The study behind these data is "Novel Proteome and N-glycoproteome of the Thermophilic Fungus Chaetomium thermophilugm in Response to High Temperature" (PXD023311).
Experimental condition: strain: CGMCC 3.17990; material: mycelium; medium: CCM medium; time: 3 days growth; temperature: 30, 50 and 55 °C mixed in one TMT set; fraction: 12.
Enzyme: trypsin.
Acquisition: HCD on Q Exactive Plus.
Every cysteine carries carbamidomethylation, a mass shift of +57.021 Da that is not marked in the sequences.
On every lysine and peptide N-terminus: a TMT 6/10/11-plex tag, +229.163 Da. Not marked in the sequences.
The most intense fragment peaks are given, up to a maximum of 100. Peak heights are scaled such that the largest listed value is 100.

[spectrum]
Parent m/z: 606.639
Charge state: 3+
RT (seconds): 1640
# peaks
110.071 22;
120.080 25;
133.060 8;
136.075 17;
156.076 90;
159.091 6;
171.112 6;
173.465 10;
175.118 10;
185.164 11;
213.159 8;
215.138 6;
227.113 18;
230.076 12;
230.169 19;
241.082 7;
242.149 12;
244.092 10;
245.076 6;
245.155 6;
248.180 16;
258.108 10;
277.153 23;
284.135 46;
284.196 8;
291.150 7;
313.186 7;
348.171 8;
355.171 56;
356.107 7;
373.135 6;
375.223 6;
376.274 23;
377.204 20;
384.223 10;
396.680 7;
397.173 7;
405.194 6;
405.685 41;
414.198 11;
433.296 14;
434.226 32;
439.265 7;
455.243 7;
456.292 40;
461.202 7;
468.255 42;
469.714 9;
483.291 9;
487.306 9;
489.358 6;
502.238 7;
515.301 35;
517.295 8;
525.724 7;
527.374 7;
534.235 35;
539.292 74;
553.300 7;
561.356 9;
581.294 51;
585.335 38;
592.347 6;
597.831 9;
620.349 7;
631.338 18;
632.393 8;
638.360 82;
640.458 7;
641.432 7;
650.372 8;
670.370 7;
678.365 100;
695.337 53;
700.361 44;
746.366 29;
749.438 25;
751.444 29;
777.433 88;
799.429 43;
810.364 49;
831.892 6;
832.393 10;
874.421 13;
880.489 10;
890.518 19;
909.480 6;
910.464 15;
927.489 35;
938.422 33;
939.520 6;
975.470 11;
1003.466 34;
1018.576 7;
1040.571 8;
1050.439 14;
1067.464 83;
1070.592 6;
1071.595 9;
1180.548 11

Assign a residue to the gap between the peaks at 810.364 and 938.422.
The distance between the peaks is 128.058, which fits the residue mass of glutamine (Q), 128.059.

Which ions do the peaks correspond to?
110.07 (H immonium) | 120.08 (F immonium) | 156.08 (y1) | 171.11 (int(VA)) | 185.16 (int(IV-CO)) | 213.16 (int(IV)) | 227.11 (y2) | 230.08 (int(ND)) | 230.17 (whole tag) | 242.15 (int(LAG)) | 244.09 (int(DQ)) | 258.11 (int(QE)) | 284.14 (y3) | 284.20 (int(IVA)) | 313.19 (int(ALAG)) | 355.17 (y4) | 373.14 (int(DQE)) | 377.20 (b1) | 434.23 (b2) | 468.26 (y5) | 517.30 (b3-CH4SO) | 539.29 (y6) | 553.30 (a3) | 581.29 (b3) | 631.34 (b4-CH4SO) | 638.36 (y7) | 695.34 (b4) | 746.37 (b5-CH4SO) | 751.44 (y8) | 810.36 (b5) | 874.42 (b6-CH4SO) | 880.49 (y9) | 938.42 (b6) | 1003.47 (b7-CH4SO) | 1050.44 (b7-NH3) | 1067.46 (b7) | 1180.55 (b8)

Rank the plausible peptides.
M[+15.9949]GFNDQEIVALAGAH
Posterior probability: 0.99

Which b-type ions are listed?
b1, b2, b3, b4, b5, b6, b7 and b8.